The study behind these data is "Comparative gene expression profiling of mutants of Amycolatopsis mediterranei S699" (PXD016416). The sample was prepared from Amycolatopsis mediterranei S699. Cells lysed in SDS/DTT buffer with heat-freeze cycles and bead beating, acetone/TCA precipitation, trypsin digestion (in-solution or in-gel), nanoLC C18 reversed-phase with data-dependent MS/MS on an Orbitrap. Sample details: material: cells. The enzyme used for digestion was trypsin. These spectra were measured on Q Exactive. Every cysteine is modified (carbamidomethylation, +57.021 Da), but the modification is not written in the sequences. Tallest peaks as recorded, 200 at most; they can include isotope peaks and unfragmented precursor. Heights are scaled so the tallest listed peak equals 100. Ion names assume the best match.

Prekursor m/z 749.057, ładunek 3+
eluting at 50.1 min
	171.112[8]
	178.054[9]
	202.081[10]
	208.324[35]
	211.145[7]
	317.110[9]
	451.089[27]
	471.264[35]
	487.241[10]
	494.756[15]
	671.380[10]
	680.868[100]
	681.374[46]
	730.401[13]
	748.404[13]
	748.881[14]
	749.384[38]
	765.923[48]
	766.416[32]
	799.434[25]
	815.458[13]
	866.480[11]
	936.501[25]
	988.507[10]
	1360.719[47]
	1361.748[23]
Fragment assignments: {"471.264": "y4", "671.380": "y6 +TV", "799.434": "y7 +Q", "936.501": "y8 +H", "1360.719": "y12", "680.868": "y12++", "730.401": "y13++ +V", "765.923": "y14++ +A", "815.458": "y15++ +V", "202.081": "b2 +SN", "317.110": "b3 +D", "171.112": "int. VA", "681.374": "y12++ M+1"}
Match: SNDPTTVAVPDVLHQTVPQAR
Confidence: very high
PTMs: none | Molecular formula: C96H157N29O33 | Monoisotopic mass: 2244.1499 Da | Matched intensity: 61% | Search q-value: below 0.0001 | Protein: non-specific serine/threonine protein kinase (RAM_00255, A0A9R0U4W2) | Protein's organism: Amycolatopsis mediterranei | Neutral mass: 2244.149 Da | Order not fixed by the main ion series: S1-N2, P4-T6, P10-L13, T16-V17, P18-R21